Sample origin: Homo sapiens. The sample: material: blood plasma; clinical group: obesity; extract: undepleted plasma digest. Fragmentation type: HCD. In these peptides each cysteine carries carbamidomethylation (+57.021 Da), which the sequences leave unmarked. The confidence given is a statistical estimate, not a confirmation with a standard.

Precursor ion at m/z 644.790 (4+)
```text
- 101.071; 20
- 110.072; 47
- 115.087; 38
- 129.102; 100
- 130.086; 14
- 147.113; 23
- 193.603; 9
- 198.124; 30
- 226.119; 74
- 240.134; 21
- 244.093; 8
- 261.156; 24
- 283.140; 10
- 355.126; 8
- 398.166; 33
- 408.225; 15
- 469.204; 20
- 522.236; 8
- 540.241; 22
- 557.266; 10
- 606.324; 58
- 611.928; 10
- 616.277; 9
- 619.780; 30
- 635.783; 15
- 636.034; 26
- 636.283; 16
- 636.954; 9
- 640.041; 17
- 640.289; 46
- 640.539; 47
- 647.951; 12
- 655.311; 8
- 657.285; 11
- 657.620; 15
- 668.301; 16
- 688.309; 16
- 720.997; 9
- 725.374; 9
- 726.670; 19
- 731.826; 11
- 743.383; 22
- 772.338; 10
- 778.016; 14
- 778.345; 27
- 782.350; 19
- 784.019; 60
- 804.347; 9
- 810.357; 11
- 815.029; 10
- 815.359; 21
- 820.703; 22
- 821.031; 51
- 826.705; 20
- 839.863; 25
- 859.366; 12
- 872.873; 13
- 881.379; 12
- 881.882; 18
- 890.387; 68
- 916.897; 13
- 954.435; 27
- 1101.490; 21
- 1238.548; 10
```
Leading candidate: PQGDAAQKTDTSHHDQDHPTFNK at M+1 (confidence 0.90)
Calculated monoisotopic mass: 2574.1484 Da; Source protein: Alpha-1-antitrypsin (SERPINA1, P01009); Protein positions: 27-49; Species: Homo sapiens; Observed mass: 2575.131 Da (M+1 peak)
Assigned peaks:
129.102: y(1)-H2O
226.119: b(2)
890.387: y(15)²⁺
784.019: y(21)³⁺
606.324: y(5)
640.539: p-NH3⁴⁺ isotope
110.072: Imm-H
640.289: p-NH3⁴⁺
398.166: b(4)
619.780: y(10)²⁺
198.124: a(2)
954.435: y(16)²⁺
839.863: y(14)²⁺
261.156: y(2)
147.113: y(1)
540.241: b(6)
743.383: y(6)
1101.490: y(9)
469.204: b(5)
826.705: y(22)³⁺
101.071: Imm-Q
726.670: y(19)³⁺
782.350: y(13)²⁺
881.882: y(15)-NH3²⁺
640.041: p-H2O⁴⁺
668.301: b(7)
688.309: y(11)²⁺
657.620: b(18)³⁺ isotope
408.225: y(3)
130.086: y(1)-NH3
916.897: b(17)²⁺
881.379: y(15)-H2O²⁺
657.285: b(18)³⁺
810.357: b(22)³⁺
731.826: y(12)²⁺
1238.548: y(10)
772.338: b(21)³⁺
283.140: b(3)
557.266: b(11)²⁺
725.374: y(6)-H2O
244.093: DQ internal